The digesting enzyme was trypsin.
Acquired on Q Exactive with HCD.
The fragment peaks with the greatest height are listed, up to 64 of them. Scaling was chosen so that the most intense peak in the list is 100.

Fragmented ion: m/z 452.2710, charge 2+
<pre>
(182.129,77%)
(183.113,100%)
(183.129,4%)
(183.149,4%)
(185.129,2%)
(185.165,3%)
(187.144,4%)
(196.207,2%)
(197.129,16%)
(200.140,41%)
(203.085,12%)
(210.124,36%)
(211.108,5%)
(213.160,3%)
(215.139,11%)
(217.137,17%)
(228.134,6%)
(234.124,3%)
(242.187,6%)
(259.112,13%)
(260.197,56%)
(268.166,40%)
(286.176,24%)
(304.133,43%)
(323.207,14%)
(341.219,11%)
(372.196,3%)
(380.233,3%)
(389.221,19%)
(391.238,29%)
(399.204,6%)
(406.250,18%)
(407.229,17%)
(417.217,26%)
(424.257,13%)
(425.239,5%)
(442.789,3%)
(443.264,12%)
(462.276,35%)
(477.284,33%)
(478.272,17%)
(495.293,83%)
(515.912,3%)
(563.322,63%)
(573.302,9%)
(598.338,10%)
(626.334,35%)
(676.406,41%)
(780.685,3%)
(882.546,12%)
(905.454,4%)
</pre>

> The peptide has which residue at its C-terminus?
K, that is, lysine.

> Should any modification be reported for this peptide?
No, none.

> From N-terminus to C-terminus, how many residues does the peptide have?
Length: 8 residues.

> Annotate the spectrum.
{"185.165": "internal VL-CO", "187.144": "internal LT-CO", "197.129": "internal LT-H2O", "200.140": "a(2)", "203.085": "internal AM", "210.124": "b(2)-H2O", "211.108": "b(2)-NH3", "213.160": "internal VL", "215.139": "internal LT", "228.134": "b(2)", "242.187": "y(2)-H2O", "260.197": "y(2)", "268.166": "internal LTA-H2O", "286.176": "internal LTA", "304.133": "internal TAM", "323.207": "b(3)-H2O", "341.219": "b(3)", "391.238": "y(3)", "417.217": "internal LTAM", "424.257": "b(4)-H2O", "425.239": "b(4)-NH3", "443.264": "precursor-H2O^2+", "462.276": "y(4)", "495.293": "b(5)-H2O", "563.322": "y(5)", "626.334": "b(6)-H2O", "676.406": "y(6)"}

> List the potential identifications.
QVLTAMIK - 99%